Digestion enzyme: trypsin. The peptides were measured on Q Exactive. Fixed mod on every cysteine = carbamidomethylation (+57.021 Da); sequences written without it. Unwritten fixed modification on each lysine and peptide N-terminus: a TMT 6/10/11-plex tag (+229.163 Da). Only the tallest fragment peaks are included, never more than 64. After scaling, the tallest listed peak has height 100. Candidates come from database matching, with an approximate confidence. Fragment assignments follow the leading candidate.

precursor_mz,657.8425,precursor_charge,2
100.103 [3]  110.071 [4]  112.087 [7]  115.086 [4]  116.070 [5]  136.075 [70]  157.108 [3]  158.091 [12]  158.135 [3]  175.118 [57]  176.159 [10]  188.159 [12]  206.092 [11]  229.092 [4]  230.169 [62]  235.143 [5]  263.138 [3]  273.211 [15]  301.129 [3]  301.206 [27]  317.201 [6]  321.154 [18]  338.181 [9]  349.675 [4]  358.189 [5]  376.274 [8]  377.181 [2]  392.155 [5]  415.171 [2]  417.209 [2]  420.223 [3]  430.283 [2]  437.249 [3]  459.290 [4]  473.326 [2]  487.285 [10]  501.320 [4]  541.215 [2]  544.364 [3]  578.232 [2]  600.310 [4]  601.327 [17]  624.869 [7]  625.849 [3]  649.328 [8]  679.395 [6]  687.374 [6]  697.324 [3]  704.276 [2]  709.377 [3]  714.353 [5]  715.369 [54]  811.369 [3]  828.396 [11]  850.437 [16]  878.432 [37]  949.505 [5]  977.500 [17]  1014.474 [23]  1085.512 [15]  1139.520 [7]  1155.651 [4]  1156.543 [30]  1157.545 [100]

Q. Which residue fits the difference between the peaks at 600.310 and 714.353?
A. The gap amounts to 114.043; the matching residue is asparagine (N) at residue mass 114.043.

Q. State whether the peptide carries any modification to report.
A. The answer is no.

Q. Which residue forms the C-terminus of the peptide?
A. R = arginine.

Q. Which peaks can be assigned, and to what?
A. imm(R-NH3) (112.087); imm(Y) (136.075); y1-H2O (157.108); y1-NH3 (158.091); y1 (175.118); internal NN (229.092); whole tag (230.169); internal YV-CO (235.143); internal YV (263.138); a1 (273.211); internal WN (301.129); b1 (301.206); y2-NH3 (321.154); y2 (338.181); internal NYV (377.181); internal NNY (392.155); internal WNN (415.171); y3-NH3 (420.223); y3 (437.249); a2 (459.290); b2 (487.285); internal WNNY (578.232); y4 (600.310); b3 (601.327); parent-NH3++ (649.328); a4 (687.374); y5-NH3 (697.324); y5 (714.353); b4 (715.369); y6-NH3 (811.369); y6 (828.396); a5 (850.437); b5 (878.432); a6 (949.505); b6 (977.500); y7 (1014.474)

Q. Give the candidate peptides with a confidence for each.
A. AWNNYVYR 0.99

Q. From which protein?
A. Chitin-binding type-2 domain-containing protein (NEMVEDRAFT_v1g214761, A7SN02), residues 312 to 319.

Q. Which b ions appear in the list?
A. b1, b2, b3, b4, b5 and b6.

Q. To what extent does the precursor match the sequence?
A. From the calculated m/z, 657.8433, an error of -1.2 ppm follows.